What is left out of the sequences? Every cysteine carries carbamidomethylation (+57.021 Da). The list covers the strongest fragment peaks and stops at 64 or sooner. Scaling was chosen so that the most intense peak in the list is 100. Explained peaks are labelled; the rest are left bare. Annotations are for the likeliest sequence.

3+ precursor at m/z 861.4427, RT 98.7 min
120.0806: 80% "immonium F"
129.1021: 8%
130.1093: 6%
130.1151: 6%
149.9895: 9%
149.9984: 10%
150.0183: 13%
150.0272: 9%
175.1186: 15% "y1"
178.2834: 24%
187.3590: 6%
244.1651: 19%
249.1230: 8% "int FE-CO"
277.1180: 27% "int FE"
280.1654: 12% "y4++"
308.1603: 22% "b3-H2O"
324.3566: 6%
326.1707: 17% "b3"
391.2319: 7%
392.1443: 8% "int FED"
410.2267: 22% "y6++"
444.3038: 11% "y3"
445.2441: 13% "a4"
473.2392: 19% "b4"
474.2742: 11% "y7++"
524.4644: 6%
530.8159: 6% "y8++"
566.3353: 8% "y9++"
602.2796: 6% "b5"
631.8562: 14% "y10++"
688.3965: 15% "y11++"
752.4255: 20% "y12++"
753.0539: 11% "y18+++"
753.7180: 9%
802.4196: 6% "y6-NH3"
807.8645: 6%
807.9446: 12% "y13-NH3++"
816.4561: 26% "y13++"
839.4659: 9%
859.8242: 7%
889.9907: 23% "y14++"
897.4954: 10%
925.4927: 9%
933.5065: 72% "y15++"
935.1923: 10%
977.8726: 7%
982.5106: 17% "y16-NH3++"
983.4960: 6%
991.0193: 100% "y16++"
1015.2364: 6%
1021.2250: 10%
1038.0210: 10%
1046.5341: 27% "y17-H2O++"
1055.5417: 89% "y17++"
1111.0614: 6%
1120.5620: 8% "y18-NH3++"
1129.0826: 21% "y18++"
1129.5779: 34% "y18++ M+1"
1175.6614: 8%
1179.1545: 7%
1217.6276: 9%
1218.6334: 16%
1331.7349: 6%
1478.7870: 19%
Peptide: [Gln->pyro-Glu]-QTLFEDSFQQIMALKPYDLRR (99%)
Monoisotopic mass: 2581.2999 Da
Precursor mass error: +2.5 ppm
Matched intensity: 72%
Bond coverage: 16 of 20
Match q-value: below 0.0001
From protein: NEDD4-like E3 ubiquitin-protein ligase WWP1 (WWP1, Q9H0M0)
Position in protein: 574-594
Taxon: Homo sapiens
Measured neutral mass: 2581.306 Da

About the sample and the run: Sample origin: Homo sapiens. The study asks how the lysosomal protein TMEM55B coordinates cellular responses to oxidative stress. GFP-tagged TMEM55B (wild type or the PPXY-motif mutant P66A) was immunoprecipitated from U2OS cells treated with or without sodium arsenite, and the interactors and ubiquitination sites of TMEM55B were identified by mass spectrometry. Recorded for this sample: strain: U2OS; material: cells; genotype: overexpression of TMEM55B-GFP; extract: GFP immunoprecipitation, gel bands. The protease used was trypsin. MS/MS on Orbitrap Fusion Lumos, fragmentation by HCD.